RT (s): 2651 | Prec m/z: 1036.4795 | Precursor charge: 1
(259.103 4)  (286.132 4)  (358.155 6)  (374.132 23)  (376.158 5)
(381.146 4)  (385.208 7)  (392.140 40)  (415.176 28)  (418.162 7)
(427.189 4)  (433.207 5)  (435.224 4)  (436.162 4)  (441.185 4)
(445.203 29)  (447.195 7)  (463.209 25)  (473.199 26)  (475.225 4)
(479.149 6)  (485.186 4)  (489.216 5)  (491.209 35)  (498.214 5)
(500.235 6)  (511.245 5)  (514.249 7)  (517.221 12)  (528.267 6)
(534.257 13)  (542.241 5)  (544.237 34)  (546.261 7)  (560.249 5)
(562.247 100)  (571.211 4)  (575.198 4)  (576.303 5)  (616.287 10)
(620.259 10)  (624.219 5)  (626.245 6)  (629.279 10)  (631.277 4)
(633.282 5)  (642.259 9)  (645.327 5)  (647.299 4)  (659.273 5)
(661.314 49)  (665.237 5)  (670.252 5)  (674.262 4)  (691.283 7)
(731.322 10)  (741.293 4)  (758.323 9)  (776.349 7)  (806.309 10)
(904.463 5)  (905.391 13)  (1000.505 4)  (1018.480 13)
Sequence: EFDVAVDEL, probability 0.99
PTMs: none
Formula: C46H69N9O18
Mass error: -3.7 ppm
Backbone bonds with an ion: 6 of 8
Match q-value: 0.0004
Protein match: Hexokinase-2 (HK2, P52789)
Residues: 724-732
Precursor neutral mass: 1035.472 Da
Fragment assignments:
286.132	internal DVA
358.155	y3-H2O
376.158	y3
385.208	internal DVAV
392.140	b3
415.176	internal AVDE
433.207	internal FDVA
463.209	a4
473.199	b4-H2O
475.225	y4
491.209	b4
528.267	y5-H2O
534.257	a5
544.237	b5-H2O
546.261	y5
562.247	b5
645.327	y6
661.314	b6
758.323	b7-H2O
776.349	b7
905.391	b8
1018.480	prec-H2O

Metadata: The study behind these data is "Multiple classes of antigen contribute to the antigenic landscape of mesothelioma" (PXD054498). The sample under study is from Homo sapiens. Recorded for this sample: material: pleural effusion cells; clinical group: epithelioid malignant pleural mesothelioma; extract: HLA class I peptides (W6/32 immunoprecipitation). The spectra come from peptides that were not subjected to protease digestion. MS used: Bruker Daltonics timsTOF series.